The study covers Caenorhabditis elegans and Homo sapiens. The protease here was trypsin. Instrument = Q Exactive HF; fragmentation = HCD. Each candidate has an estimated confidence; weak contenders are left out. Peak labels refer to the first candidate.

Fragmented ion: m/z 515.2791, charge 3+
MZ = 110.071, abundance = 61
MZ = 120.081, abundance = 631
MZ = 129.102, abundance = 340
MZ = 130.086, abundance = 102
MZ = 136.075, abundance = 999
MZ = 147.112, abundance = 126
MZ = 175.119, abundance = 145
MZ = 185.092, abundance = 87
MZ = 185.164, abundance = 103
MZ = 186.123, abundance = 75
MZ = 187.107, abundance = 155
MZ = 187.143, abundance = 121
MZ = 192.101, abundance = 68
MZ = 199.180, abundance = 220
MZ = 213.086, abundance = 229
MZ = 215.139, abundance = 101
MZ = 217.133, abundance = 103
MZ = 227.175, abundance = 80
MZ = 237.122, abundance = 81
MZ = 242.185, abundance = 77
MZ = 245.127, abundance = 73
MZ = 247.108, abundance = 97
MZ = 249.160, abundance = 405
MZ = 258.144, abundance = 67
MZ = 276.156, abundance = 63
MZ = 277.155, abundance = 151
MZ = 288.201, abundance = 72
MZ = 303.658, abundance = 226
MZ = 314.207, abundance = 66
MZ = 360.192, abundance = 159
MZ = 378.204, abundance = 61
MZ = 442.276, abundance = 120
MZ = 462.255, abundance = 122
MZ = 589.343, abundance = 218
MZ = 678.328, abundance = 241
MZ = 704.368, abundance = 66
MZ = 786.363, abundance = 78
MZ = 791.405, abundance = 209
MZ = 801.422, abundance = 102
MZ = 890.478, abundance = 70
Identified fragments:
147.112,y_1
276.156,y_2
462.255,y_3
678.328,y_5
791.405,y_6
890.478,y_7
277.155,b_2
129.102,y_1-H2O
130.086,y_1-NH3
258.144,y_2-H2O
249.160,a_2
314.207,internal TLV
360.192,internal LYT-H2O
378.204,internal LYT
136.075,imm. Y
Peptide matches: {"YLYTLVITDK[Carboxymethyl]EK": "75%"}
Observed mass: 1542.815 Da